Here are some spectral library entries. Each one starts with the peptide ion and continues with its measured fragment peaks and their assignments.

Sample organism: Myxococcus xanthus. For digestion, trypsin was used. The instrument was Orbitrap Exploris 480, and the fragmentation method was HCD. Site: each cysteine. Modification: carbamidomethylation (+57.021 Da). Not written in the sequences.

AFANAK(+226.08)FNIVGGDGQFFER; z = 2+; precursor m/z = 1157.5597
270.207 7
290.150 4 b3+
304.162 9 y2+
310.159 49
399.190 3
404.195 6 b4+
412.257 10
426.219 7 int(AK(+226.08))
430.208 3
447.235 3 a5+
451.230 13 y3+
458.204 4 b5-NH3+
475.230 10 b5+
492.255 7
540.263 8 int(NAK(+226.08))
573.288 4 int(AK(+226.08)F)
598.300 13 y4+
611.298 6 int(ANAK(+226.08))
616.287 3 int(K(+226.08)FN)
687.333 6 int(NAK(+226.08)F)
726.360 4 y5+
729.387 4
741.352 3
758.366 8
769.335 3
783.379 25 y6+
785.371 3
800.422 2
801.406 4 a6+
802.385 3
811.395 3 b6-H2O+
812.367 10
813.384 5
828.435 3
829.404 23 b6+
872.401 4
873.448 3
888.405 3
898.418 8
899.435 5
900.459 3
914.458 3
915.445 3
920.440 7 y14++
931.446 3
948.478 3 a7+
955.427 18 y8+
955.967 5 y15++
959.438 8 b7-NH3+
976.468 13 b7+
985.494 2
994.460 3
995.431 3 y9-NH3+
1012.448 100 y9+
1013.027 2
1029.501 5
1040.515 2
1048.510 4 y17++
1073.501 4
1090.514 7 b8+
1093.508 3 y10-H2O+
1111.516 61 y10+
1121.509 6
1140.543 4
1148.553 4 prec-H2O++
1149.057 10 prec-H2O++ 13C
1186.576 9 b9-NH3+
1203.594 15 b9+
1219.630 3
1224.604 22 y11+
1242.628 3
1285.636 7 b10-NH3+
1292.649 3
1293.626 3
1302.674 12 b10+
1320.696 3
1321.626 3 y12-NH3+
1322.619 3 y12-NH3+ 13C
1338.644 48 y12+
1339.034 3
1342.651 2 b11-NH3+
1343.672 3
1358.196 3
1406.707 3
1467.712 2 y13-H2O+
1468.704 5
1469.680 4
1485.714 55 y13+
1495.709 3
1532.795 3
1552.263 3
1662.866 2
1723.908 2
1839.897 15 y14+
1841.864 7
1863.864 2
1910.912 4 y15+
1911.943 5
1912.922 3
2025.984 3
Confidence in the match: 0.90

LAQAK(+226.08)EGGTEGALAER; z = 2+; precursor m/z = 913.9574
279.814 2
299.137 3
304.162 15 y2+
310.158 43
310.198 4
310.346 2
313.186 19 b3+
327.185 2
368.191 3
375.199 27 y3+
380.043 2
383.177 3
384.227 11 b4+
401.250 5
426.217 8 int(AK(+226.08))
465.213 5
484.218 5
488.279 14 y4+
537.247 10
554.279 6 int(QAK(+226.08))
555.267 9
559.327 6 y5+
564.277 21
581.300 11
610.343 2
612.296 2
616.340 25 y6+
625.318 6
665.325 8
666.301 7
682.356 7
683.333 4
704.349 3
710.401 3 a5+
713.336 3 y12-H2O++
713.861 3
721.378 3 b5-NH3+
722.349 23 y12++
738.398 25 b5+
740.367 3
745.386 13 y7+
748.868 4 y13-H2O++
754.359 4
757.863 30 y13++
765.392 4
783.403 6
803.890 3
804.386 8
812.887 24 y14-H2O++
813.389 27 y14-NH3++
813.900 4
821.893 25 y14++
840.915 2
846.429 11 y8+
847.448 3
849.438 6 b6-H2O+
857.426 9 y15++
867.440 21 b6+
895.411 3
896.461 8 a7+
903.451 19 y9+
904.950 16 prec-H2O++
905.447 22 prec-NH3++
905.969 6
907.446 3 b7-NH3+
924.474 6 b7+
942.475 6 y10-H2O+
960.473 100 y10+
981.492 4 b8+
1007.494 3
1064.521 3 b9-H2O+
1069.528 3
1071.510 12 y11-H2O+
1089.515 98 y11+
1094.537 4
1193.608 3
1211.593 5 b10+
1280.632 4
1339.643 3 b12+
1425.685 3 y12-H2O+
1443.691 33 y12+
1452.745 3
1514.727 29 y13+
Confidence in the match: 0.90

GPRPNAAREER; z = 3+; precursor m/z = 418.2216
252.110 24
258.145 8
262.152 5
266.162 6
276.155 5
279.683 14
285.156 12
286.152 6 y2-H2O+
286.644 8 y4-NH3++
288.204 77
294.156 9 b3-NH3+
297.161 9 b6++
299.173 5
304.162 35 y2+
307.686 7
311.186 12 b3+
343.209 6
349.182 7
362.242 13
362.503 5
366.194 71 y6++
374.188 6
374.513 16
374.721 6
380.188 54
383.518 20
392.197 5
392.526 6
392.848 20
393.537 9
393.871 13
394.201 6
395.174 5
398.524 16
398.867 12
399.546 9
400.848 17
401.177 46
403.232 25
404.219 14
404.547 7
406.190 5
406.523 19
406.853 89
409.243 12
410.208 10
410.724 8 b8++
412.212 10 prec-H2O+++
412.534 89
415.198 5 y3-H2O+
423.706 13
433.208 12 y3+
436.724 7
438.859 7
444.261 6
456.232 6
461.251 8
463.226 6 y8-NH3++
465.738 13
466.240 21 b9-H2O++
471.743 52 y8++
472.247 100
472.739 12
475.258 16 b9++
475.747 10
483.722 6
492.239 8
501.251 27
505.275 6
520.255 5
522.277 8 b5+
523.264 36
525.778 12
526.272 8
533.249 6
539.774 9 b10++
540.269 20
541.296 15
541.776 13
548.249 7
548.780 19
549.272 23
558.363 57
559.271 6
569.311 14
569.782 10
572.276 12 y4-NH3+
582.296 7
586.332 23
592.325 8
593.328 21
594.319 9
621.289 9
643.319 10 y5-NH3+
657.785 9
669.387 9
697.362 10
706.418 13
714.313 8
721.340 8
Confidence in the match: 0.98

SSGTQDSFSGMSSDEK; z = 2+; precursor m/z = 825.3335
258.145 15 y2-H2O+
269.126 12 int(GTQ-H2O)
276.156 30 y2+
287.136 15 int(GTQ)
288.121 4
297.121 5
305.146 6 a4+
315.130 25 b4-H2O+
332.157 8
333.139 25 b4+
345.140 4 int(TQD)
350.169 8
356.156 4
384.153 5
391.186 11 y3+
402.162 7 int(GTQD)
425.182 7
426.168 10
443.188 15 b5-H2O+
461.198 11 b5+
462.207 5
471.186 4
478.216 21 y4+
489.199 7
513.453 3
540.209 6
541.195 7
542.179 3
547.231 3 y5-H2O+
558.217 10 b6-H2O+
565.249 52 y5+
576.227 12 b6+
593.225 4
600.238 4
609.246 3
610.217 4
627.243 4
628.230 6
641.770 3
645.250 9 b7-H2O+
646.243 5 b7-NH3+
650.764 8 y12-NH3++
651.780 4
659.769 7
696.290 8 y6+
701.784 7
708.411 17
709.408 18
710.295 10
721.299 7
723.285 4
729.799 20 y14-NH3++
738.803 5
753.308 40 y7+
757.305 6
762.433 4
765.318 5
773.321 6
774.315 6
775.305 5
782.827 4
792.320 6 b8-H2O+
793.328 9
798.813 4
799.314 5
807.821 16
808.316 19
810.333 5 b8+
811.341 6 b8+ 13C
816.827 33 prec-NH3++
817.852 9
823.342 6
840.340 61 y8+
841.344 69
987.408 27 y9+
988.411 53
990.407 4
1057.430 4 y10-NH3+
1058.446 4
1074.440 34 y10+
1075.443 65
1075.721 5
1172.470 12 b12+
1189.464 40 y11+
1190.467 100
1192.484 10
1300.524 14
1301.498 26
1302.479 15
1303.514 4
1317.541 11 y12+
1318.534 42
1419.587 9
1476.620 14
1478.643 4
Confidence in the match: 0.99